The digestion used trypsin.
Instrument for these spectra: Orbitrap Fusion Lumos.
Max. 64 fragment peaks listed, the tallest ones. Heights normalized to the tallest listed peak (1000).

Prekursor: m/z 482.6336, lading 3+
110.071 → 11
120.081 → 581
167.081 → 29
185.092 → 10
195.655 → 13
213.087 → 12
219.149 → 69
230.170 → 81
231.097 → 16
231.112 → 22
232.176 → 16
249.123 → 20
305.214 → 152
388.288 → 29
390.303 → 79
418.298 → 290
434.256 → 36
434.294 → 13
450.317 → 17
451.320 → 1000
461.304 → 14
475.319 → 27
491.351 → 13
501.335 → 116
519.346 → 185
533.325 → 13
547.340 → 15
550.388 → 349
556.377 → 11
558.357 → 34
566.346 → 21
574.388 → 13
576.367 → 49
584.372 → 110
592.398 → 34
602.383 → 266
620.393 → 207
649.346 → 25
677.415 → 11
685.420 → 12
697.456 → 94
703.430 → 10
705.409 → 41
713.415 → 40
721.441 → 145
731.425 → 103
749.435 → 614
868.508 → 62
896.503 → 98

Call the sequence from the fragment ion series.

Taking the precursor at m/z 482.6336 with its charge of 3+, we get a neutral mass of 1444.879 Da.

For the y series, read from the C-terminus and start from water plus a proton (19.018):
y1 451.320: +432.302 = K(+304.21)
y2 550.388: +99.068 = V
y3 697.456: +147.068 = F
Delta (MH+ - last y): 748.43 = a stretch of undetermined residues

b-ion series, N-terminus onward, starting at 1.007 (a proton):
b1 418.298: +417.291 = L/I with the terminal +304.21
b2 519.346: +101.048 = T
b3 620.393: +101.047 = T
b4 749.435: +129.042 = E
b5 896.503: +147.068 = F
From the last b ion to the whole peptide (MH+ - H2O): 531.37 = a gap (could be K(+304.21) + V, in either order)

Match = (+304.21)-LTTEFVK(+304.21), mass (calc.) = 1444.879 Da. The steps do not tell L from I, so the letters chosen there are not shown by the ladders.

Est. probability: 99%
Assigned peaks: {"immonium F": 120.081, "int. TE-H2O": 213.087, "int. TE": 231.097, "whole tag": 305.214, "a1": 390.303, "b1": 418.298, "y1-NH3": 434.294, "y1": 451.320, "a2": 491.351, "b2-H2O": 501.335, "b2": 519.346, "y2": 550.388, "a3": 592.398, "b3-H2O": 602.383, "b3": 620.393, "y3": 697.456, "a4": 721.441, "b4-H2O": 731.425, "b4": 749.435, "a5": 868.508, "b5": 896.503}